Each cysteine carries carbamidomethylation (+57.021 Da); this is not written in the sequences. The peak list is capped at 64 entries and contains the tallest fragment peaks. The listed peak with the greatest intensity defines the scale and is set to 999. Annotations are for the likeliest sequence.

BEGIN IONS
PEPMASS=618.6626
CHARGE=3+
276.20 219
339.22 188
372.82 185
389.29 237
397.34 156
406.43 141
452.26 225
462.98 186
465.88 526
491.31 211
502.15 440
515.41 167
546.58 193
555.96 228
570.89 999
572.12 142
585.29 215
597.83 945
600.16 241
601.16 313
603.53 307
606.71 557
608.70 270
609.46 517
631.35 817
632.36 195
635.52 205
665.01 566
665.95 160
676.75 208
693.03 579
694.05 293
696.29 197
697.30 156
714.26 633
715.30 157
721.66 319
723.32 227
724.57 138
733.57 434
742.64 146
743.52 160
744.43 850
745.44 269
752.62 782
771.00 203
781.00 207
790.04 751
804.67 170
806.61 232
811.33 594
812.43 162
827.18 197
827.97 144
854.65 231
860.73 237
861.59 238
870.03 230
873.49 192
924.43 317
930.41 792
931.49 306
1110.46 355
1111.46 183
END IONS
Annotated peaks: [(276.20, "y2 +EK"), (389.29, "y3 +I"), (502.15, "y4 +L"), (631.35, "y5 +E"), (744.43, "y6 +L"), (372.82, "y6²⁺"), (873.49, "y7 +E"), (930.41, "y8 +G"), (465.88, "y8²⁺"), (570.89, "y10²⁺ +PL"), (635.52, "y11²⁺ +E"), (693.03, "y12²⁺ +D"), (806.61, "y14²⁺ +NL"), (585.29, "b5"), (714.26, "b6 +E"), (811.33, "b7 +P"), (924.43, "b8 +L"), (462.98, "b8²⁺"), (491.31, "b9²⁺ +G"), (1110.46, "b10 +E"), (555.96, "b10²⁺"), (676.75, "b12²⁺ +LE"), (733.57, "b13²⁺ +L"), (790.04, "b14²⁺ +I"), (452.26, "b4-H2O"), (696.29, "b6-H2O"), (781.00, "b14-H2O²⁺"), (854.65, "b15²⁺ or y15-NH3²⁺"), (632.36, "y5 M+1"), (715.30, "b6 M+1"), (745.44, "y6 M+1"), (812.43, "b7 M+1"), (931.49, "y8 M+1"), (1111.46, "b10 M+1")]
Leading candidate: ELNLDEPLGELELIEK
Match confidence: 99%
Lower-ranked matches: nothing close
PTMs: none
Molecular formula: C82H136N18O30
Calculated monoisotopic mass: 1852.9670 Da
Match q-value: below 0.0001
Measured neutral mass: 1852.966 Da
Order taken from the database: E1-L2, N3-L4, E15-K16

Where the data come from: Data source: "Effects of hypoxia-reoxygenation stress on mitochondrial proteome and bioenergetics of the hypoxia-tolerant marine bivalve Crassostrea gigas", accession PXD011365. Sample source (organism): Magallana gigas. Experimental condition: material: gill mitochondria; extract: phosphoprotein-enriched mitochondrial proteins. Digestion of the proteins employed trypsin. The fragment scans are low resolution (about ±0.5 m/z).